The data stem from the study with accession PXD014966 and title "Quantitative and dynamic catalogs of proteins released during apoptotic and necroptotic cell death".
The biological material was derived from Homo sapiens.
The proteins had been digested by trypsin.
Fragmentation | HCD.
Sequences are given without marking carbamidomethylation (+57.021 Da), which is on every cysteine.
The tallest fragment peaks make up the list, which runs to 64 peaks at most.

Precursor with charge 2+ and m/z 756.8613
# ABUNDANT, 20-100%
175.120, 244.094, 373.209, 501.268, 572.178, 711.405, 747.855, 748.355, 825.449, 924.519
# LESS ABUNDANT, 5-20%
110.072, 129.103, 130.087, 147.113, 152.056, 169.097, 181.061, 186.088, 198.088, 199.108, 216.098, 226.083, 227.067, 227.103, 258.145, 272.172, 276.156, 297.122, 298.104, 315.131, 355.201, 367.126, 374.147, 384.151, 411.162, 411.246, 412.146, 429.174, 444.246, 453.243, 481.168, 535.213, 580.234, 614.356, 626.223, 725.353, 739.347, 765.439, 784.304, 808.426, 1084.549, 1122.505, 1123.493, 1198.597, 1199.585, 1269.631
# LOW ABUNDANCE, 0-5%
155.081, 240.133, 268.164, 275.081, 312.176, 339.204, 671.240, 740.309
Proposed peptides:
* QDANCVNPLGAPEK: firm
Chemical formula: C62H101N19O23S | Theoretical neutral mass: 1511.7038 Da | Intensity explained: 78% | Organism: Homo sapiens | Neutral mass: 1511.708 Da | Residues the ladder does not order: Q1-D2
Matched peaks: 129.103 (y1-H2O+), 130.087 (y1-NH3+), 147.113 (y1+), 169.097 (internal AP), 186.088 (internal AN), 199.108 (internal PE-CO), 216.098 (a2+), 226.083 (b2-H2O+), 227.067 (b2-NH3+), 227.103 (internal PE), 244.094 (b2+), 258.145 (y2-H2O+), 268.164 (internal PLG), 275.081 (internal NC), 276.156 (y2+), 297.122 (b3-H2O+), 298.104 (b3-NH3+), 315.131 (b3+), 339.204 (internal PLGA), 355.201 (y3-H2O+), 373.209 (y3+), 374.147 (internal NCV), 411.162 (b4-H2O+), 412.146 (b4-NH3+), 429.174 (b4+), 444.246 (y4+), 501.268 (y5+), 572.178 (b5-NH3+), 614.356 (y6+), 711.405 (y7+), 747.855 (precursor-H2O++), 748.355 (precursor-NH3++), 784.304 (b7-H2O+), 808.426 (y8-NH3+), 825.449 (y8+), 924.519 (y9+), 1084.549 (y10+), 1122.505 (b11-H2O+), 1123.493 (b11-NH3+), 1198.597 (y11+), 1269.631 (y12+)